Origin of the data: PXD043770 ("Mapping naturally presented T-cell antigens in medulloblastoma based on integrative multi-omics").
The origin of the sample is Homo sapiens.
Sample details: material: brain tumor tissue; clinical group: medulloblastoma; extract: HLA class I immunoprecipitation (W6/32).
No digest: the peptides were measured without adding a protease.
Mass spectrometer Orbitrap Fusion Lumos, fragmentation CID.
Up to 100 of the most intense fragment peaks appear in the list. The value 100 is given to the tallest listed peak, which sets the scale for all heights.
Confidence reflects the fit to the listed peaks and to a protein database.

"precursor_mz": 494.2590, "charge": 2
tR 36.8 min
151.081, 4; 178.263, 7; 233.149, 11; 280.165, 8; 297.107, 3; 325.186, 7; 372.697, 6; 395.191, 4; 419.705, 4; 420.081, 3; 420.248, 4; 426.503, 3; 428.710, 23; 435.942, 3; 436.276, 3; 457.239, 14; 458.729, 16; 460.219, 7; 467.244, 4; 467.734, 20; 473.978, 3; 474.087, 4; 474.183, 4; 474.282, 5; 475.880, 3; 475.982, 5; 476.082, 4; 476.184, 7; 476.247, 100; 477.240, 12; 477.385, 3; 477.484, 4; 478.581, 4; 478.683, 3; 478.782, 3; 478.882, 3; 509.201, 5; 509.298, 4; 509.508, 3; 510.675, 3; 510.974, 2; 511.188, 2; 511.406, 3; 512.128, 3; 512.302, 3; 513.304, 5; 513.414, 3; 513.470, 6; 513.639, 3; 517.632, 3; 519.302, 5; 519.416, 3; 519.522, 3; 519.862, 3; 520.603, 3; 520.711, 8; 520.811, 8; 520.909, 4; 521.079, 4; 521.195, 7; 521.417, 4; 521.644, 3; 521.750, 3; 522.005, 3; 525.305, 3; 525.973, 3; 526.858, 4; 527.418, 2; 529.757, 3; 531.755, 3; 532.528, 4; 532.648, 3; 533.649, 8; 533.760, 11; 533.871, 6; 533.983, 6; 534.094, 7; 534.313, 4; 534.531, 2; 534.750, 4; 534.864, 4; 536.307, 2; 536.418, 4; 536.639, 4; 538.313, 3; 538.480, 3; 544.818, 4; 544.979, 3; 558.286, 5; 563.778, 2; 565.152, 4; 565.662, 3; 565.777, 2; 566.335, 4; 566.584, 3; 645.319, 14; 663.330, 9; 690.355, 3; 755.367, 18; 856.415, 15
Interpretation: QPVSTGGQTL
Match confidence: 90%
Modified residues: none | Theoretical neutral mass: 986.5033 Da | Protein match: Myocardin-related transcription factor B (MRTFB, Q9ULH7) | Position in protein: 652-661 | Organism: Homo sapiens | Order not shown by the fragments: Q1-V3, S4-Q8
Identified fragments: 233.149 -> y2+, 663.330 -> y7+, 325.186 -> b3+, 755.367 -> b8+, 856.415 -> b9+, 457.239 -> y5-H2O+, 558.286 -> y6-H2O+, 645.319 -> y7-H2O+, 395.191 -> b4-NH3+